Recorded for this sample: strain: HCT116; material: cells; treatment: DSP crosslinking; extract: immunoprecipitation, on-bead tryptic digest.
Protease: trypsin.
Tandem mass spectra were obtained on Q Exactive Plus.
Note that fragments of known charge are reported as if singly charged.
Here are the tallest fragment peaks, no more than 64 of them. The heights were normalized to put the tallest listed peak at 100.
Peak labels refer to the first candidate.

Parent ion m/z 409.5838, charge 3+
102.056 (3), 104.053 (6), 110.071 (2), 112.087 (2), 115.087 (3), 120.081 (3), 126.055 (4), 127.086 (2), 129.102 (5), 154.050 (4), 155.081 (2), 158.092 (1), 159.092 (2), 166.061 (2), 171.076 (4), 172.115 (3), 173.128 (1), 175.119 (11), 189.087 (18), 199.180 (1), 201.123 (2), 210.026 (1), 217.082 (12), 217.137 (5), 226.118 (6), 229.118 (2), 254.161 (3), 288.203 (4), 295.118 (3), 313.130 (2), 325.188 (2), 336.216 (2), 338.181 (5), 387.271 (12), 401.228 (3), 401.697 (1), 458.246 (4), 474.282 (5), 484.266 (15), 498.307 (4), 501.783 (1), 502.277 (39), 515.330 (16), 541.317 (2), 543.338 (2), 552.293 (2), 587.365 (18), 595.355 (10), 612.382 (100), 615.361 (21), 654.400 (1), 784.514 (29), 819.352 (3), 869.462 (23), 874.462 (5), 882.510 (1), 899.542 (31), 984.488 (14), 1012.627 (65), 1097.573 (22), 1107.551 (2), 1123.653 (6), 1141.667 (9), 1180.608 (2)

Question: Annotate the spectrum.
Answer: y1 (175.119); y2 (288.203); y3 (387.271); y4 (515.330); y5 (612.382); b2 (254.161); b3 (401.228); b4 (502.277); b5 (615.361); y1-NH3 (158.092); y4-NH3 (498.307); y5-NH3 (595.355); b4-H2O (484.266); a4 (474.282); a5 (587.365); internal PQ (226.118); internal PQV (325.188); imm(R-NH3) (112.087); imm(F) (120.081)

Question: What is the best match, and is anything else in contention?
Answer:
* RPFTIPQVLR	confident